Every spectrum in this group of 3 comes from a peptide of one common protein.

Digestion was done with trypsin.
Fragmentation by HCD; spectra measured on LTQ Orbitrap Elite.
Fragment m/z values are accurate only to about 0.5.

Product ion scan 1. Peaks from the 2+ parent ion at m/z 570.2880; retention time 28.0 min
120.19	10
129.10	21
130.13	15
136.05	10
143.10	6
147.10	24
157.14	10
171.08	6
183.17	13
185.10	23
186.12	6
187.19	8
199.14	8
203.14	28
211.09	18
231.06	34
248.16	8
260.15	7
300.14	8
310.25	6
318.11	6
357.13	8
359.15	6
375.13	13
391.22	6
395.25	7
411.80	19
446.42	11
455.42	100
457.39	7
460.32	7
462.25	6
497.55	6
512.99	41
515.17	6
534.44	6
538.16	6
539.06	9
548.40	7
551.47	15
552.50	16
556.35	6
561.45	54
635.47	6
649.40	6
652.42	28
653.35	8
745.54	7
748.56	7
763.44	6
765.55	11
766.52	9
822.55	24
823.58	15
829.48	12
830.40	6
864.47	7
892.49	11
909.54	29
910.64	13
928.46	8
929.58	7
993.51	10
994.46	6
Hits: {"DDSGLTRFTK": "99%"}
Annotation: 120.19 is imm F; 129.10 is y1-H2O; 147.10 is y1; 203.14 is a2; 231.06 is b2; 248.16 is y2; 300.14 is b3-H2O; 318.11 is b3; 357.13 is b4-H2O; 375.13 is b4; 395.25 is y3; 411.80 is y7++; 455.42 is y8++; 460.32 is a5; 512.99 is y9++; 534.44 is y4-NH3; 551.47 is y4; 561.45 is precursor-H2O++; 635.47 is y5-NH3; 652.42 is y5; 653.35 is y5 isotope; 748.56 is y6-NH3; 765.55 is y6; 822.55 is y7; 823.58 is y7 isotope; 864.47 is a8; 892.49 is b8; 909.54 is y8; 910.64 is y8 isotope; 993.51 is b9; 994.46 is b9 isotope

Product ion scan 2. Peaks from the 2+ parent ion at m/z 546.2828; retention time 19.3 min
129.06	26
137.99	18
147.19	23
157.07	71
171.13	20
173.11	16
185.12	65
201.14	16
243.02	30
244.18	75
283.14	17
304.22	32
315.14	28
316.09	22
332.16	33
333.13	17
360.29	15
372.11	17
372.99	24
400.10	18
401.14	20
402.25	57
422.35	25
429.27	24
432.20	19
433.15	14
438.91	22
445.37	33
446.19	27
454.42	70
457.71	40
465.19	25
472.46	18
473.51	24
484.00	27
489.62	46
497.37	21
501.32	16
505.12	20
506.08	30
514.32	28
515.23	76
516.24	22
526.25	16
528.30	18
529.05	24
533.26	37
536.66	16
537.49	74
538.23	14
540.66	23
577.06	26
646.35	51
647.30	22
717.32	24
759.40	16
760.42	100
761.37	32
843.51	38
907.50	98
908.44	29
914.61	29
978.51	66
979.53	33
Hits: {"IAM(+15.99)NMISAPK": "99%"}
Annotation: 129.06 is y1-H2O; 147.19 is y1; 157.07 is a2; 185.12 is b2; 244.18 is y2; 304.22 is a3; 315.14 is y3; 332.16 is b3; 402.25 is y4; 429.27 is b4-NH3; 446.19 is b4; 454.42 is y8++; 515.23 is y5; 516.24 is y5 isotope; 537.49 is precursor-H2O++; 646.35 is y6; 647.30 is y6 isotope; 759.40 is b7-H2O; 760.42 is y7; 761.37 is y7 isotope; 907.50 is y8; 908.44 is y8 isotope; 978.51 is y9; 979.53 is y9 isotope

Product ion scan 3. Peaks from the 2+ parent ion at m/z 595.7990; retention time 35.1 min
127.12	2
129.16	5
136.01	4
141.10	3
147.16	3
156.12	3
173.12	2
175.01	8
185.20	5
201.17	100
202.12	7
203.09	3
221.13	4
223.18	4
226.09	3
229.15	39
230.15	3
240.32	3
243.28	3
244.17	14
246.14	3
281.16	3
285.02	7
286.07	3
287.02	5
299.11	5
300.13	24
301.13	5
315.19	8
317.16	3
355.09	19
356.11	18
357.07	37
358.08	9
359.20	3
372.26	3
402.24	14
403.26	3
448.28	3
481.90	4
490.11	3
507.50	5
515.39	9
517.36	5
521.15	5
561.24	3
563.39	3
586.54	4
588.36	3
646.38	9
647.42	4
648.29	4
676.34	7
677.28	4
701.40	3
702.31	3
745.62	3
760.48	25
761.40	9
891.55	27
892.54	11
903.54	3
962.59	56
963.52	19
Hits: {"DIAMNMISAPK": "99%"}
Annotation: 129.16 is y1-H2O; 147.16 is y1; 201.17 is a2; 229.15 is b2; 244.17 is y2; 300.13 is b3; 315.19 is y3; 402.24 is y4; 515.39 is y5; 646.38 is y6; 647.42 is y6 isotope; 676.34 is b6; 677.28 is b6 isotope; 760.48 is y7; 761.40 is y7 isotope; 891.55 is y8; 892.54 is y8 isotope; 962.59 is y9; 963.52 is y9 isotope

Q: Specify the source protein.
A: ABC transporter related (Ccel_3262, B8I0Z5, Ruminiclostridium cellulolyticum).

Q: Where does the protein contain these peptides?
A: DIAMNMISAPK (145-155), IAMNMISAPK (146-155), DDSGLTRFTK (250-259).

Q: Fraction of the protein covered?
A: 21 out of 320 residues (7%).